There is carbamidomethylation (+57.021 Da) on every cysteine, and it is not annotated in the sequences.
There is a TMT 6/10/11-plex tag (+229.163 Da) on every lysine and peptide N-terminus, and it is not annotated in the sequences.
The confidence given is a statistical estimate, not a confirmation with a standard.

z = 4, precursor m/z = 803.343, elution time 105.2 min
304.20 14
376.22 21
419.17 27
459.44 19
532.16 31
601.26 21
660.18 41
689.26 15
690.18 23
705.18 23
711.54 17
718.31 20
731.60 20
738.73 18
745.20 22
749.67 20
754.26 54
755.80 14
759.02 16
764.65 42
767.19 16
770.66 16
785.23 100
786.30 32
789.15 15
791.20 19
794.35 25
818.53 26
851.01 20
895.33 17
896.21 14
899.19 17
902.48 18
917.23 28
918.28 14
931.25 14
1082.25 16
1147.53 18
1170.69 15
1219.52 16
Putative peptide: LM[Oxidation]AEQVMEDEFDLDS[Phospho]DDELQIDER
Confidence: confident
Modified residues: oxidation on M2 and phosphorylation on S15; Formula: C127[13C]4H206N30[15N]O56PS2; Theoretical neutral mass: 3209.3508 Da; Cleavages seen: 11 of 23; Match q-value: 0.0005; Protein's organism: Homo sapiens; Order taken from the database: L1-E4, Q5-V6, E8-E10, F11-D12, L13-D17, E23-R24
Fragment annotation:
m/z 304.20: y2
m/z 419.17: y3
m/z 532.16: y4
m/z 660.18: y5
m/z 902.48: y7
m/z 764.65: y12^2
m/z 895.33: y14^2
m/z 1082.25: y17^2
m/z 1147.53: y18^2
m/z 690.18: b4
m/z 917.23: b6
m/z 1219.52: b18^2
m/z 601.26: y10-H3PO4^2
m/z 1170.69: b18-H3PO4^2
m/z 899.19: b13^2 or b6-H2O
m/z 918.28: b6 isotope

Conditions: Sampled organism(s): Homo sapiens. Experimental condition: strain: HEK293T; material: cells; extract: phosphopeptide enrichment (Fe-NTA); fraction: 2. Digestion was done with trypsin. Instrument and fragmentation method: Orbitrap Fusion Lumos, CID. Fragment m/z values are accurate only to about 0.5.